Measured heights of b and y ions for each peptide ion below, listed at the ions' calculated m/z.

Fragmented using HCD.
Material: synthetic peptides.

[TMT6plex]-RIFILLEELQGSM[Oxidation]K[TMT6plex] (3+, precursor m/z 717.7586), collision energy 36
193.639 [1] "b1²⁺"
262.159 [1] "y2²⁺"
305.675 [1] "y3²⁺"
323.716 [3] "b3²⁺"
376.276 [22] "y1"
380.258 [6] "b4²⁺"
386.271 [3] "b1"
398.215 [2] "y5²⁺"
436.800 [20] "b5²⁺"
454.757 [1] "y6²⁺"
493.342 [24] "b6²⁺"
523.311 [8] "y2"
557.863 [46] "b7²⁺"
610.343 [9] "y3"
622.384 [100] "b8²⁺"
646.424 [2] "b3"
667.365 [36] "y4"
678.926 [29] "b9²⁺"
742.956 [21] "b10²⁺"
759.508 [6] "b4"
771.466 [7] "b11²⁺"
795.423 [14] "y5"
814.982 [2] "b12²⁺"
872.592 [12] "b5"
908.507 [5] "y6"
985.676 [9] "b6"
1037.550 [3] "y7"
1114.719 [13] "b7"
1166.592 [2] "y8"
1243.761 [33] "b8"
1279.677 [3] "y9"
1356.845 [11] "b9"
1484.904 [2] "b10"

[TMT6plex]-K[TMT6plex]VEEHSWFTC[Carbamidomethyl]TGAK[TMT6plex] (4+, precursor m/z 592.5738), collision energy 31
252.671 [1] "y3²⁺"
303.195 [4] "y4²⁺"
361.218 [5] "b5³⁺"
376.276 [41] "y1"
383.210 [7] "y5²⁺"
390.229 [14] "b6³⁺"
408.273 [3] "b3²⁺"
433.734 [2] "y6²⁺"
447.313 [29] "y2"
452.255 [36] "b7³⁺"
472.794 [7] "b4²⁺"
501.278 [24] "b8³⁺"
504.334 [100] "y3"
534.961 [24] "b9³⁺"
541.324 [32] "b5²⁺"
584.840 [73] "b6²⁺"
605.382 [71] "y4"
621.987 [3] "b11³⁺"
640.994 [2] "b12³⁺"
677.880 [31] "b7²⁺"
751.414 [33] "b8²⁺"
765.413 [38] "y5"
801.938 [18] "b9²⁺"
866.460 [29] "y6"
881.953 [4] "b10²⁺"
944.582 [2] "b4"
1013.529 [8] "y7"

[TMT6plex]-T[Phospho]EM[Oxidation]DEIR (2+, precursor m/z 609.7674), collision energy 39
175.119 [49] "y1"
288.203 [100] "y2"
411.184 [11] "b1"
417.246 [41] "y3"
532.273 [8] "y4"
540.227 [5] "b2"
679.308 [2] "y5"
687.262 [1] "b3"
802.289 [3] "b4"
808.351 [2] "y6"

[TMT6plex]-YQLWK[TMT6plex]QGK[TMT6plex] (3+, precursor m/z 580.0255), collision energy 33
281.182 [1] "y3²⁺"
376.276 [18] "y1"
393.234 [57] "b1"
433.297 [51] "y2"
459.810 [54] "y4²⁺"
521.292 [50] "b2"
552.850 [100] "y5²⁺"
561.356 [60] "y3"
589.360 [88] "b5²⁺"
609.392 [75] "y6²⁺"
634.376 [35] "b3"
653.390 [40] "b6²⁺"
673.421 [80] "y7²⁺"
681.900 [12] "b7²⁺"
820.456 [12] "b4"
918.614 [8] "y4"

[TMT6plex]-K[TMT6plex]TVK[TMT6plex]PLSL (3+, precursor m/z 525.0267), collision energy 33
132.102 [3] "y1"
219.134 [12] "y2"
294.218 [33] "b1²⁺"
332.218 [2] "y3"
344.742 [25] "b2²⁺"
394.276 [35] "b3²⁺"
429.271 [35] "y4"
572.905 [100] "b4²⁺"
587.428 [4] "b1"
677.973 [7] "b6²⁺"
721.489 [3] "b7²⁺"
786.529 [18] "y5"
787.544 [10] "b3"
885.597 [4] "y6"
986.645 [9] "y7"

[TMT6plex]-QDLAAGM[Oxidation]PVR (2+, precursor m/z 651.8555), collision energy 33
175.119 [62] "y1"
358.229 [40] "b1"
371.240 [22] "y3"
473.256 [100] "b2"
575.297 [4] "y5"
586.340 [19] "b3"
646.334 [5] "y6"
657.377 [23] "b4"
717.371 [7] "y7"
728.414 [13] "b5"
785.435 [21] "b6"
830.455 [14] "y8"
932.471 [16] "b7"
945.482 [6] "y9"
1128.592 [4] "b9"

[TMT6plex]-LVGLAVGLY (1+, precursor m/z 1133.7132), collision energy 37
182.081 [2] "y1"
343.254 [69] "b1"
442.323 [42] "b2"
499.344 [86] "b3"
612.428 [100] "b4"
683.465 [93] "b5"
782.534 [22] "b6"
839.555 [25] "b7"
952.639 [3] "b8"

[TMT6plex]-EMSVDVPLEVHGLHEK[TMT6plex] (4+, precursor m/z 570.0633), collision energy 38
321.692 [8] "y3²⁺"
359.213 [8] "b1"
376.276 [13] "y1"
378.234 [1] "y4²⁺"
406.745 [6] "y5²⁺"
463.268 [14] "y10³⁺"
475.274 [29] "y6²⁺"
490.253 [10] "b2"
505.318 [17] "y2"
524.809 [14] "y7²⁺"
577.285 [27] "b3"
589.330 [18] "y8²⁺"
642.377 [23] "y3"
645.872 [21] "y9²⁺"
676.354 [13] "b4"
694.398 [44] "y10²⁺"
743.933 [2] "y11²⁺"
755.461 [6] "y4"
791.381 [100] "b5"
812.483 [23] "y5"
890.449 [11] "b6"
949.542 [10] "y6"
1048.610 [1] "y7"

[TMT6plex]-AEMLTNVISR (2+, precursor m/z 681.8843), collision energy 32
175.119 [70] "y1"
262.151 [15] "y2"
301.207 [40] "b1"
375.235 [8] "y3"
430.250 [56] "b2"
474.303 [8] "y4"
561.290 [42] "b3"
588.346 [11] "y5"
674.374 [55] "b4"
689.394 [26] "y6"
775.422 [34] "b5"
802.478 [27] "y7"
889.465 [100] "b6"
933.519 [59] "y8"
988.534 [81] "b7"
1062.561 [54] "y9"
1101.618 [31] "b8"
1188.650 [29] "b9"

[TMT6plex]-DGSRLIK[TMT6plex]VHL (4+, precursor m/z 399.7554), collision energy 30
132.102 [7] "y1"
269.161 [7] "y2"
323.180 [3] "b4²⁺"
345.197 [7] "b1"
379.722 [1] "b5²⁺"
410.264 [25] "b7³⁺"
417.941 [7] "y9³⁺"
419.789 [1] "y5²⁺"
436.264 [1] "b6²⁺"
443.287 [100] "b8³⁺"
476.331 [1] "y6²⁺"
488.973 [57] "b9³⁺"
664.427 [1] "b8²⁺"

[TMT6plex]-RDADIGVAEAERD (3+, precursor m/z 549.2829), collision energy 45
134.045 [1] "y1"
193.639 [3] "b1²⁺"
251.153 [27] "b2²⁺"
286.671 [7] "b3²⁺"
290.146 [11] "y2"
344.185 [100] "b4²⁺"
386.271 [2] "b1"
400.727 [3] "b5²⁺"
419.188 [3] "y3"
429.238 [22] "b6²⁺"
478.772 [12] "b7²⁺"
490.226 [18] "y4"
501.298 [2] "b2"
514.290 [11] "b8²⁺"
572.335 [2] "b3"
578.812 [9] "b9²⁺"
614.330 [2] "b10²⁺"
619.268 [10] "y5"
687.362 [13] "b4"
690.305 [23] "y6"
789.374 [3] "y7"
800.446 [2] "b5"
846.395 [10] "y8"
857.468 [9] "b6"
956.536 [1] "b7"
959.479 [6] "y9"

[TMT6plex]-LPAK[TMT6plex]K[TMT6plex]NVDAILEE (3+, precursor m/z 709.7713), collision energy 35
148.060 [27] "y1"
277.103 [18] "y2"
343.254 [100] "b1"
390.187 [14] "y3"
434.805 [5] "b4²⁺"
613.434 [5] "b5²⁺"
670.455 [9] "b6²⁺"
719.989 [5] "b7²⁺"
777.503 [73] "b8²⁺"
813.021 [68] "b9²⁺"
869.563 [55] "b10²⁺"
893.030 [27] "y12²⁺"
926.105 [18] "b11²⁺"
990.627 [5] "b12²⁺"